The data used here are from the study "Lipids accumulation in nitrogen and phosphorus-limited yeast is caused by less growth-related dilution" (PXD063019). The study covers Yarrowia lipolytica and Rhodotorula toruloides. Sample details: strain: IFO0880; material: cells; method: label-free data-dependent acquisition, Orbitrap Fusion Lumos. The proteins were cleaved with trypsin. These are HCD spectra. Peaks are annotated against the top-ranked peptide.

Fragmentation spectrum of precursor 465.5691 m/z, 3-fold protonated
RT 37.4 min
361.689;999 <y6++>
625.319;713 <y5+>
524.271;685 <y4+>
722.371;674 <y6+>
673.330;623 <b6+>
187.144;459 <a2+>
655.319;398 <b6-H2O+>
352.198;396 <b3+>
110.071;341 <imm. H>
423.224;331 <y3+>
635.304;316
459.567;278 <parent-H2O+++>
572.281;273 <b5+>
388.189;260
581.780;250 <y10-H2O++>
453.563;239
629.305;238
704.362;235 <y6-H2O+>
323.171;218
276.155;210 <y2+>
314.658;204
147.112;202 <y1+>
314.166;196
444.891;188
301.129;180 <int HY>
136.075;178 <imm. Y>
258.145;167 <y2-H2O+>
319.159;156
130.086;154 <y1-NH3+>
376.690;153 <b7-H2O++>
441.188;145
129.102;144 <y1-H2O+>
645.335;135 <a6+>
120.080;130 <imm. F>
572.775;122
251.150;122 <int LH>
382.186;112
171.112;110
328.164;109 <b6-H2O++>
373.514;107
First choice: TLHYGTPTTFEK 0.99
PTMs: none
Chemical formula: C64H95N15O20
Calculated monoisotopic mass: 1393.6878 Da
Intensity explained: 77%
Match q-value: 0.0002
Neutral mass: 1393.685 Da
Residues whose order the peaks leave open: T1-H3, Y4-G5